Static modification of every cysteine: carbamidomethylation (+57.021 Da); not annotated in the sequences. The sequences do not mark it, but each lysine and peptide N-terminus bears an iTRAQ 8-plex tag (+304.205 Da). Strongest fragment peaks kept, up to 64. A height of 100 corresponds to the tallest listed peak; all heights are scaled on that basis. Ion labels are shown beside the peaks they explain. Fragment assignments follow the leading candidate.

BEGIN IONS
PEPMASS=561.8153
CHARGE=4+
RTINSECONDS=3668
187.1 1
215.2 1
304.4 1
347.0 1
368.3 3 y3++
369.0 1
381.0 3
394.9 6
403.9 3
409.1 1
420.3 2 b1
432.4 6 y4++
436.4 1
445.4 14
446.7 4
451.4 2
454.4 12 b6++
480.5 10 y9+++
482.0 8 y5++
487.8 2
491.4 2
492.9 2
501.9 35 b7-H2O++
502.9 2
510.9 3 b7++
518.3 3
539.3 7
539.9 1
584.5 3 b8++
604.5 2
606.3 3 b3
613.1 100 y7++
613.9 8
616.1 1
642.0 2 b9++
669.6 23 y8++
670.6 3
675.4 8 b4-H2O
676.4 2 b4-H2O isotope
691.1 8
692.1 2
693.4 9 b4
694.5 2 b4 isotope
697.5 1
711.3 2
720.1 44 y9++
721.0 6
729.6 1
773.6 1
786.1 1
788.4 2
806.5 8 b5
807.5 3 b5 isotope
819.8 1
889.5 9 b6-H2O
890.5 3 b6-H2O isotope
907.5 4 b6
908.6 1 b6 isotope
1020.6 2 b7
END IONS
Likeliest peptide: DADSITLFDVQQKR, very strong, 99%
Formula: C84[13C]14H162N26[15N]2O31
Precursor mass error: -2.2 ppm
Share of listed intensity explained: 76%
Bonds covered: 10 of 13
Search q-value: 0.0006
Protein: Coatomer subunit alpha (Copa, G3V6T1)
Location: 471-484
Measured neutral mass: 2243.232 Da
Residues whose order the peaks leave open: A2-D3, Q12-R14

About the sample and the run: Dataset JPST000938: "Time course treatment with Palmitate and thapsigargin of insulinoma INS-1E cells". The sample under study is from Rattus rattus. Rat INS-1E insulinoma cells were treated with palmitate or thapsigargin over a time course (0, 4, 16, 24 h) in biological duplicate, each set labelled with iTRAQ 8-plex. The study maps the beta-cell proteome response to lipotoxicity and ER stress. The digest was prepared with trypsin. Peptides were fragmented with CID and the spectra were recorded on LTQ Orbitrap Velos. Fragment tolerance: 0.5 m/z.